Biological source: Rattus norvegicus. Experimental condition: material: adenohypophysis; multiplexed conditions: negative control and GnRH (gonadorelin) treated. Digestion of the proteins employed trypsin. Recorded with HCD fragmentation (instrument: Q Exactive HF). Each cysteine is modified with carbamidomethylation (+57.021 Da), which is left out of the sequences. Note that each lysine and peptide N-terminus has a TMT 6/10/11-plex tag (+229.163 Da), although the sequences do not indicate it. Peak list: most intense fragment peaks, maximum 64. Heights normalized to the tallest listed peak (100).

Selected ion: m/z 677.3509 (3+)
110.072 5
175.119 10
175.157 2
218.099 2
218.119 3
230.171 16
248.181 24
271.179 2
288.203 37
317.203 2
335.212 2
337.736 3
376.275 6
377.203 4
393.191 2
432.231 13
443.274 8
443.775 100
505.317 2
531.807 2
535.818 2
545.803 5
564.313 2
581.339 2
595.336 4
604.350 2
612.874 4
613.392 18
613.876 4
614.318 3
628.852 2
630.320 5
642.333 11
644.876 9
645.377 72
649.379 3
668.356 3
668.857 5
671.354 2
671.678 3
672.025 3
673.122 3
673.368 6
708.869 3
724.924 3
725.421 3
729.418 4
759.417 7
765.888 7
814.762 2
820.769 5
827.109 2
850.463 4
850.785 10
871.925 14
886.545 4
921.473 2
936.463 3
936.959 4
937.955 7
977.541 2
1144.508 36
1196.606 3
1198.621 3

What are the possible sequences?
{"SKPDPSGECNPDLR": 0.99}

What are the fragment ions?
- y1, 175.119
- tag ion, 230.171
- y2-NH3, 271.179
- y2, 288.203
- b1, 317.203
- b2 2+, 337.736
- b4 2+, 443.775
- b6 2+, 535.818
- y5, 614.318
- b8 2+, 628.852
- parent-H2O 3+, 671.354
- parent-NH3 3+, 671.678
- b9 2+, 708.869
- b10 2+, 765.888
- b12 2+, 871.925
- b4, 886.545
- y10, 1144.508

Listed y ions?
y1, y2, y5 and y10.